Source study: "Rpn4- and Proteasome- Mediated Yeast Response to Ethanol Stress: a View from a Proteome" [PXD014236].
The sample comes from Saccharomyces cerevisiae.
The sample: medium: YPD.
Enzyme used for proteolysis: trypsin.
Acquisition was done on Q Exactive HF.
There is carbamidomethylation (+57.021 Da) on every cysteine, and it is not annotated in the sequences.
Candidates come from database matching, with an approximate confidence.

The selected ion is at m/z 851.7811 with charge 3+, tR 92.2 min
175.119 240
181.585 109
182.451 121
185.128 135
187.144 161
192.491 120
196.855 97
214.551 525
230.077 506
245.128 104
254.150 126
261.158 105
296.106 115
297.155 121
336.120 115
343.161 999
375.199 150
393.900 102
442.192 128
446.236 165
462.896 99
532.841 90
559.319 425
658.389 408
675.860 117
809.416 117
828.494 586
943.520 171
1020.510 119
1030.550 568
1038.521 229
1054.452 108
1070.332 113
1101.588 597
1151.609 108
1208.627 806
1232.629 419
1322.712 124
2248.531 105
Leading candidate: ALESISHAGTAIGIMASDGIVLAAER
Confidence: 0.99
Mods: none; Chemical formula: C109H185N31O37S; Theoretical neutral mass: 2552.3268 Da; Share of listed intensity explained: 55%; Bond coverage: 15 of 25; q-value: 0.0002; Protein's organism: Saccharomyces cerevisiae; Precursor neutral mass: 2552.321 Da; Residues whose order the peaks leave open: A1-L2, E3-A8, G9-A11, G19-I20, A24-E25
Fragment assignments:
175.119 240 y1+
181.585 109 ?
182.451 121 ?
185.128 135 b2+
187.144 161 ?
192.491 120 ?
196.855 97 ?
214.551 525 ?
230.077 506 ?
245.128 104 ?
254.150 126 ?
261.158 105 ?
296.106 115 ?
297.155 121 ?
336.120 115 ?
343.161 999 ?
375.199 150 y3+
393.900 102 ?
442.192 128 ?
446.236 165 y4+
462.896 99 ?
532.841 90 ?
559.319 425 y5+
658.389 408 y6+
675.860 117 ?
809.416 117 b8+
828.494 586 y8+
943.520 171 y9+
1020.510 119 b11-H2O+
1030.550 568 y10+
1038.521 229 b11+
1054.452 108 ?
1070.332 113 ?
1101.588 597 y11+
1151.609 108 b12+
1208.627 806 b13+
1232.629 419 y12+
1322.712 124 ?
2248.531 105 ?